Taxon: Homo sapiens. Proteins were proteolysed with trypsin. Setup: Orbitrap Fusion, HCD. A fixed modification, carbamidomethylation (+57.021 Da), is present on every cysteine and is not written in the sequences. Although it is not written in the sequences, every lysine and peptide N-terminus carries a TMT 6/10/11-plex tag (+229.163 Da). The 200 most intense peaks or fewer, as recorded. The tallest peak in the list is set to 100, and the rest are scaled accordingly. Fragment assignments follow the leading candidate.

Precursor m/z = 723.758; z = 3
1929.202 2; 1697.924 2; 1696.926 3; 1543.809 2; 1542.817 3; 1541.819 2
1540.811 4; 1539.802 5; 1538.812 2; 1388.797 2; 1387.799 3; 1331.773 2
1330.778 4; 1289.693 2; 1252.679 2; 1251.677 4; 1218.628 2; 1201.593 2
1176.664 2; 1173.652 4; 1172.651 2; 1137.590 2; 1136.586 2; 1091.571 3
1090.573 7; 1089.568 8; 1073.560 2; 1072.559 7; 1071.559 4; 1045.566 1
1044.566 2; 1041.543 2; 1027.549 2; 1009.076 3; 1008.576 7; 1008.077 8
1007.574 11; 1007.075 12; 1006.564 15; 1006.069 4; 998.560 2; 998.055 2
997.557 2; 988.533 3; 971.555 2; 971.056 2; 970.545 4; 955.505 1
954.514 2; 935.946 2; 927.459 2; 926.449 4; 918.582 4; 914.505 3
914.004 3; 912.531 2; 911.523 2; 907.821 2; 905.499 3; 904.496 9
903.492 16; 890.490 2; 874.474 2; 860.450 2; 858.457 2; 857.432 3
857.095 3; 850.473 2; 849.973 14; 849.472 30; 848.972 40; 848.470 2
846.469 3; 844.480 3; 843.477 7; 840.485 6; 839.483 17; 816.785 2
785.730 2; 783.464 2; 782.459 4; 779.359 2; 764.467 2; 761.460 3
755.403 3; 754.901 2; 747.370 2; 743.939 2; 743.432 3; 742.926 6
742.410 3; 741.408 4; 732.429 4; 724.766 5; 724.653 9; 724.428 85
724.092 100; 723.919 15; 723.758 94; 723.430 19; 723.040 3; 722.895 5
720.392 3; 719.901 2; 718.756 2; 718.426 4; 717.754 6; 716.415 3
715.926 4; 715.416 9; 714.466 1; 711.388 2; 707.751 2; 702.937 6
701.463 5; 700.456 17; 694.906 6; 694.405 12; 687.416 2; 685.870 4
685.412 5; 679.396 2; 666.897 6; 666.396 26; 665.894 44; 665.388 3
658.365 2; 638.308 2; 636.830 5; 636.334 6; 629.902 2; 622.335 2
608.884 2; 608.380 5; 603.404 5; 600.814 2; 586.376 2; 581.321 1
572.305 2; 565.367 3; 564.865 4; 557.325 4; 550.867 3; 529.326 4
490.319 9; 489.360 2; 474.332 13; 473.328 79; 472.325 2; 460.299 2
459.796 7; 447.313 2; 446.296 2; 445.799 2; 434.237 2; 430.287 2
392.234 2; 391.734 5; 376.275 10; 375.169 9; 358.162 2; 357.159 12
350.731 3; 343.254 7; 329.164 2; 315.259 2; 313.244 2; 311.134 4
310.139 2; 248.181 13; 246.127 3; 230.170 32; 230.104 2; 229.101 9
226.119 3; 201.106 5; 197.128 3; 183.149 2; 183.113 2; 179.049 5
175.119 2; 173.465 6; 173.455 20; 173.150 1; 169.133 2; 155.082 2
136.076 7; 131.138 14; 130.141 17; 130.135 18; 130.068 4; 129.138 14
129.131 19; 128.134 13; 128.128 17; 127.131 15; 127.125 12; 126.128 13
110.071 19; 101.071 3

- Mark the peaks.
  * 376.275 = y1 +K
* 473.328 = y2 +P
* 685.412 = y4 +PD
* 782.459 = y5 +P
* 391.734 = y5(2+)
* 839.483 = y6 +G
* 954.514 = y7 +D
* 1041.543 = y8 +S
* 1251.677 = y10 +PL
* 914.004 = y13(2+) +SMK
* 343.254 = b1 +L
* 430.287 = b2 +S
* 918.582 = b4 +MK
* 459.796 = b4(2+)
* 564.865 = b6(2+) +PL
* 608.380 = b7(2+) +S
* 1330.778 = b8 +D
* 665.894 = b8(2+)
* 1387.799 = b9 +G
* 694.405 = b9(2+)
* 742.926 = b10(2+) +P
* 1696.926 = b12 +PD
* 848.972 = b12(2+)
* 1137.590 = y9-NH3
* 315.259 = a1
* 717.754 = parent-H2O(3+)
* 723.758 = parent(3+)
* 155.082 = internal GP
* 310.139 = internal PPD
* 230.170 = tag ion
* 126.128 = reporter ion
* 127.125 = reporter ion
* 127.131 = reporter ion
* 128.128 = reporter ion
* 128.134 = reporter ion
* 129.131 = reporter ion
* 129.138 = reporter ion
* 130.135 = reporter ion
* 130.141 = reporter ion
* 131.138 = reporter ion
* 392.234 = y5(2+)+i
* 460.299 = b4(2+)+i
* 474.332 = y2+i
* 565.367 = b6(2+)+i
* 608.884 = b7(2+)+i
* 666.396 = b8(2+)+i
* 666.897 = b8(2+)+2i
* 694.906 = b9(2+)+i
* 724.092 = parent(3+)+i
* 724.428 = parent(3+)+2i
* 724.766 = parent(3+)+3i
* 743.432 = b10(2+)+i
* 743.939 = b10(2+)+2i
* 783.464 = y5+i
* 840.485 = y6+i
* 849.472 = b12(2+)+i
* 849.973 = b12(2+)+2i
* 850.473 = b12(2+)+3i
* 914.505 = y13(2+)+i
* 1252.679 = y10+i
* 1331.773 = b8+i
* 1388.797 = b9+i
* 1697.924 = b12+i

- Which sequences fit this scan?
  LSMKPLSDGPPDPK
P(correct): 0.99

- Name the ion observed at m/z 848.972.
  m/z 848.972 corresponds to b12(2+), i.e. the first 12 residues (LSMKPLSDGPPD), charge 2+.

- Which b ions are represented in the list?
  b1, b2, b4, b6, b7, b8, b9, b10 and b12.

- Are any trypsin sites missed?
  None were missed.